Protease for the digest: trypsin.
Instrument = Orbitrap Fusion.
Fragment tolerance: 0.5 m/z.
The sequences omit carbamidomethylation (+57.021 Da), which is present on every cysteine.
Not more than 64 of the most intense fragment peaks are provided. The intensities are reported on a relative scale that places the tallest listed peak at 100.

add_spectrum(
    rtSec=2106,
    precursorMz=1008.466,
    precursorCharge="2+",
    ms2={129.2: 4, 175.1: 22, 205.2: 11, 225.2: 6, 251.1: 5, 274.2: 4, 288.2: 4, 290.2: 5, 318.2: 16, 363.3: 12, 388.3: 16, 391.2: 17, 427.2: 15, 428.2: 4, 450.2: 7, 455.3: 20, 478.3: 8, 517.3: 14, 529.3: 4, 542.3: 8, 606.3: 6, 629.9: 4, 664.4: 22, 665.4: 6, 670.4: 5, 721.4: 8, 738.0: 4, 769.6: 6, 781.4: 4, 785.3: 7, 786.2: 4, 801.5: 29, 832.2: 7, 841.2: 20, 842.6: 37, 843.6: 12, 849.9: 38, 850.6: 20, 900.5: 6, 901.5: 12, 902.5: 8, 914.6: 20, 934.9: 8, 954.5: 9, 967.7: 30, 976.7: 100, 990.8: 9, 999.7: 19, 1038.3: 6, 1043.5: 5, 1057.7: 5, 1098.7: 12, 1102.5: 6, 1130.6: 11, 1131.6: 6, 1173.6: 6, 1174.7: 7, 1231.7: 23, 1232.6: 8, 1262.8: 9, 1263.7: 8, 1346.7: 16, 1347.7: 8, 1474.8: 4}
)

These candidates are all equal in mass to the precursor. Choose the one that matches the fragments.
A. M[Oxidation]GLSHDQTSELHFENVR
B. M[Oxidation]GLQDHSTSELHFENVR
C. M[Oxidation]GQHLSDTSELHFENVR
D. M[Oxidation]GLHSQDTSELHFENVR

Candidate D, M[Oxidation]GLHSQDTSELHFENVR. Totals of matched b and y ions: 19 for A, 17 for B, 17 for C and 23 for D.

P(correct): 99%
What each peak is: y1 175.1 | b2 205.2 | y2 274.2 | a3 290.2 | b3 318.2 | y3 388.3 | a4 427.2 | b4 455.3 | y4 517.3 | b5 542.3 | y5 664.4 | y5 isotope 665.4 | b6 670.4 | y12^2 738.0 | y13^2 781.4 | b7 785.3 | b7 isotope 786.2 | y6 801.5 | y14-H2O^2 841.2 | y14^2 849.9 | y7 914.6 | y16^2 934.9 | prec-H2O^2 999.7 | y8 1043.5 | b10 1102.5 | y9 1130.6 | y9 isotope 1131.6 | y10 1231.7 | y10 isotope 1232.6 | y11 1346.7 | y11 isotope 1347.7 | y12 1474.8